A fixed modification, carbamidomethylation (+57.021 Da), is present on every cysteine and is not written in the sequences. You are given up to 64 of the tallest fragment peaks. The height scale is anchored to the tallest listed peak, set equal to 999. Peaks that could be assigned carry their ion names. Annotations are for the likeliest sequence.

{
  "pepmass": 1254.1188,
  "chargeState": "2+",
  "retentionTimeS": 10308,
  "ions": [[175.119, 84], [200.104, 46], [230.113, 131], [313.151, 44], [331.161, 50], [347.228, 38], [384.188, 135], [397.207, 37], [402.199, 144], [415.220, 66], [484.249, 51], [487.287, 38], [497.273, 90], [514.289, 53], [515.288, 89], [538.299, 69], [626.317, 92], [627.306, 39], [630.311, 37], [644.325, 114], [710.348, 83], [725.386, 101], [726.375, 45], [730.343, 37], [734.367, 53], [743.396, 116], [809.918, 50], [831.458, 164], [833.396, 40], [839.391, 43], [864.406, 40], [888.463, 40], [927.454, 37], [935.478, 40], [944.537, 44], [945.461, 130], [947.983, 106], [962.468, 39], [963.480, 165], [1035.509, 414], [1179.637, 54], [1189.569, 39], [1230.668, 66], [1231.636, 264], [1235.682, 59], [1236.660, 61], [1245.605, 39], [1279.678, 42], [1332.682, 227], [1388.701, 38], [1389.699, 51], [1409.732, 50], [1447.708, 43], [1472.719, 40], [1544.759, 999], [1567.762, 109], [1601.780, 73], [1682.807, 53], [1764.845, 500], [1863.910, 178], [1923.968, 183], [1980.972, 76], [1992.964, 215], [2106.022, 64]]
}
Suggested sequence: no reliable match
Measured neutral mass: 2506.223 Da

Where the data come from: Recorded for this sample: organism: Synechococcus; treatment: cyanophage infection. Protein cleavage by trypsin. Tandem mass spectra were obtained on Q Exactive by means of HCD fragmentation.